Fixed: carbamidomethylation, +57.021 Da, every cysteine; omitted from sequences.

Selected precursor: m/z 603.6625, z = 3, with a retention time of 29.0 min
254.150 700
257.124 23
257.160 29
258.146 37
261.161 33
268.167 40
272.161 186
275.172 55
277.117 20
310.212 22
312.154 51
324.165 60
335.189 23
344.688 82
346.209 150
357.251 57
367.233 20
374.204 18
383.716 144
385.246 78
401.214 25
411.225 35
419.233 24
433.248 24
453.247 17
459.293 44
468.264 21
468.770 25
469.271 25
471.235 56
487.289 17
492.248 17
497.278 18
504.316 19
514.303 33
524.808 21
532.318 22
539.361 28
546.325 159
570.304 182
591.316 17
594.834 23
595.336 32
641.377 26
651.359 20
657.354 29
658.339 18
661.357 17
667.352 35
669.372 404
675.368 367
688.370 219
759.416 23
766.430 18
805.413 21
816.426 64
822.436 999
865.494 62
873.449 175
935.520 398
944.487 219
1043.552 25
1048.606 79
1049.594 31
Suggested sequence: SHVFVVPVAGGAPVDVMK
Confidence: 99%
Competing matches: n/a
Mods: none
Elemental formula: C83H133N21O22S
Theoretical neutral mass: 1807.9655 Da
Bonds covered: 11 of 17
Taxon: Myxococcus xanthus
Residues the ladder does not order: S1-V3, G11-A12, D15-K18
Identified fragments: b6 at 669.372; y6 at 688.370; y10 at 944.487; b5 at 570.304; y9 at 873.449; b7(2+) at 383.716; y6(2+) at 344.688; y8 at 816.426; b8 at 865.494; b3 at 324.165; b4 at 471.235; internal-PVD at 312.154; internal-PVA at 268.167; internal-PVDV at 411.225; a6 at 641.377; b9(2+) 13C at 469.271; y11 at 1043.552; b9(2+) at 468.770; b8(2+) at 433.248; internal-AGGA at 257.124; b6(2+) at 335.189; internal-VPVA at 367.233; b6-H2O at 651.359; b7 at 766.430; b10(2+) at 497.278; y4 at 492.248; internal-PVAGGA at 453.247; y14-NH3(2+) at 661.357; y5 at 591.316
Likely interfering peptide: GTLLFESIAQK, 2+, precursor 603.84. Ions: b3 at 272.161; y2 at 275.172; y3 at 346.209; b4 at 385.246; y4 at 459.293; y5 at 546.325; y6 at 675.368; y7 at 822.436; y8 at 935.520; y9 at 1048.606

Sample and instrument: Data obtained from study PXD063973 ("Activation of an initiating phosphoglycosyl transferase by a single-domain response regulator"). Taxonomy: Myxococcus xanthus DK 1622. enzyme=trypsin. Instrument = Orbitrap Exploris 480; fragmentation = HCD.